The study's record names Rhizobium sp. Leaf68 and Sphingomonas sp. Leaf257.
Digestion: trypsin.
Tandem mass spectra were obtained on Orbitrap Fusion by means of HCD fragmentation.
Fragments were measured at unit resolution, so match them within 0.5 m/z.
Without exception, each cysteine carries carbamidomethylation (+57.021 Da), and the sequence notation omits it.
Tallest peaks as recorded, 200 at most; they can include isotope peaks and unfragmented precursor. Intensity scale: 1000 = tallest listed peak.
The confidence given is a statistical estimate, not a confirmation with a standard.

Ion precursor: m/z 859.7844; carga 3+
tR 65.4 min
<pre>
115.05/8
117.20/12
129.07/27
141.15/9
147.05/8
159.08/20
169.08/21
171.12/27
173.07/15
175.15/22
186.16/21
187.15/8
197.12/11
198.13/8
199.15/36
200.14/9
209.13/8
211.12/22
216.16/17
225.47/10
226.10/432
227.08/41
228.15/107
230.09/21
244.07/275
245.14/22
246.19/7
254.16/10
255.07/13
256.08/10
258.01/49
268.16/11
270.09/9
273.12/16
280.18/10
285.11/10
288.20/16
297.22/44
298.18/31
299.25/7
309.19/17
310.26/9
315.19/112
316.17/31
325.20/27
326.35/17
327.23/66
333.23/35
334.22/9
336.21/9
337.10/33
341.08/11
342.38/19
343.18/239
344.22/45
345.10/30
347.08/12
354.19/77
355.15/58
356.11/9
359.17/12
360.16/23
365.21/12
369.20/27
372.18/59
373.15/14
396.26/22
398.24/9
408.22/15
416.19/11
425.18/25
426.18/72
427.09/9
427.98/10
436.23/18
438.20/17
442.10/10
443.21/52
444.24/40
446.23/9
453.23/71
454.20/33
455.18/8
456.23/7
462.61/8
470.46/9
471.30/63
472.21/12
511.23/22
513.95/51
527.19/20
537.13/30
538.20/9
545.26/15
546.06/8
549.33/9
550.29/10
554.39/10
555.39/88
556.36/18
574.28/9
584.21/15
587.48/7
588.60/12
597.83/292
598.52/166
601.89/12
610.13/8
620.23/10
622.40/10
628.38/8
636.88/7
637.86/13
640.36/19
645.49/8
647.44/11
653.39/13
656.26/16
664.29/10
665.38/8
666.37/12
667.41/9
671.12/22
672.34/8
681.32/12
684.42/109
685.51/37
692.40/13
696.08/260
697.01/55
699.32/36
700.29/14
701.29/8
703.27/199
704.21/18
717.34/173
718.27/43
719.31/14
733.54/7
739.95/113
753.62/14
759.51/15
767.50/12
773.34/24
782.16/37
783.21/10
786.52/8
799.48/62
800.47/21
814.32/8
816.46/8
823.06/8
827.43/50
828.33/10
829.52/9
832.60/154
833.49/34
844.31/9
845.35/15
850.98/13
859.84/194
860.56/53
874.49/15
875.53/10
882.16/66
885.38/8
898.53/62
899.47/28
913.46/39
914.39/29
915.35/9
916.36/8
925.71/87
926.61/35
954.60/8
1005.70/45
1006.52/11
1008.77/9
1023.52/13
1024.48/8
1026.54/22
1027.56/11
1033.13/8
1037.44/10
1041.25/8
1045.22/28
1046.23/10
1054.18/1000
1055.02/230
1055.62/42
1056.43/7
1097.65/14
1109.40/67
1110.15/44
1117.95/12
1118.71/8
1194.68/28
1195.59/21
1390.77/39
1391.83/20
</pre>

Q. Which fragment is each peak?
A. 175.15 y1, 226.10 b3-H2O, 244.07 b3, 315.19 a4, 325.20 b4-H2O, 343.18 b4, 453.23 b5-H2O, 471.30 b5, 472.21 b5 isotope, 555.39 y5, 556.36 y5 isotope, 597.83 y11²⁺, 684.42 y6, 685.51 y6 isotope, 696.08 y13²⁺, 703.27 y20³⁺, 739.95 y21-H2O³⁺, 782.16 y15²⁺, 799.48 y7, 800.47 y7 isotope, 832.60 y16²⁺, 882.16 y17²⁺, 898.53 y8, 899.47 y8 isotope, 925.71 y18²⁺, 1005.70 y19²⁺, 1026.54 y9, 1027.56 y9 isotope, 1054.18 y20²⁺, 1194.68 y11, 1195.59 y11 isotope, 1390.77 y13, 1391.83 y13 isotope

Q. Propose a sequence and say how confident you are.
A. GSVVQPCSVTGDPVPAKVDEPVALR
Assignment confidence: 0.99
Lower-ranked matches: n/a

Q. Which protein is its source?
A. DUF177 domain-containing protein (HKX05_11555, A0A7Y7URP4, Sphingomonas sanguinis), residues 66 to 90 (other genes whose proteins hold it: 4).

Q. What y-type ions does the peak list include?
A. y1, y5, y6, y7, y8, y9, y11, y13, y15, y16, y17, y18, y19 and y20.

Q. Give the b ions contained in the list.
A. b3, b4 and b5.

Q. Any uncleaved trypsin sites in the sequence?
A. Yes, 1; the enzyme did not cut after K17.